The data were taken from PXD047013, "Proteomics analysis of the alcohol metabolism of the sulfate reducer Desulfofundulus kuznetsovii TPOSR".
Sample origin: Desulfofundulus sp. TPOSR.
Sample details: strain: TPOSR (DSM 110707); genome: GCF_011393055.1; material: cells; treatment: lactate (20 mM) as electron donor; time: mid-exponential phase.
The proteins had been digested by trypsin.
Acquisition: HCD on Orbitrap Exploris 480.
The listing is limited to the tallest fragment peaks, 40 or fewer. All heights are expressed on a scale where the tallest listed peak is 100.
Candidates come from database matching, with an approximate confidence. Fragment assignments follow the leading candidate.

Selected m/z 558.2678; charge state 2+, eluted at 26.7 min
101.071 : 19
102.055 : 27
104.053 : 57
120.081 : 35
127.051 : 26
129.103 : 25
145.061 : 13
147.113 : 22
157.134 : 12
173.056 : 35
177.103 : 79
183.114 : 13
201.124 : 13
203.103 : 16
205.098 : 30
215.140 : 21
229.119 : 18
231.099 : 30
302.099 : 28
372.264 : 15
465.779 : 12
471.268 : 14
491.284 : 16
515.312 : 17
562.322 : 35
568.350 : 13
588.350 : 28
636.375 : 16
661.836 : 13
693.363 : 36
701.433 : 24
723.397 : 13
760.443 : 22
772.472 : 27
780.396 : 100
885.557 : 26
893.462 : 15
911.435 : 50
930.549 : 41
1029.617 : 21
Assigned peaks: imm. M (104.053); imm. F (120.081); int. SG-H2O (127.051); y1-H2O (129.103); int. SG (145.061); y1 (147.113); a2 (177.103); b2 (205.098); y5 (491.284); y6 (562.322); y7 (693.363); y8 (780.396); y9 (911.435)
Proposed peptides:
1. GFMSMATSGVK: very strong, 99%
Modified residues: none | Theoretical neutral mass: 1114.5151 Da | Explained intensity: 49% | Cleavages seen: 6 of 10 | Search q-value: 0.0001 | From protein: Putrescine aminotransferase (SAMN02745219_02967, A0A1M6KTR8) | Protein positions: 452-462 | Observed mass: 1114.521 Da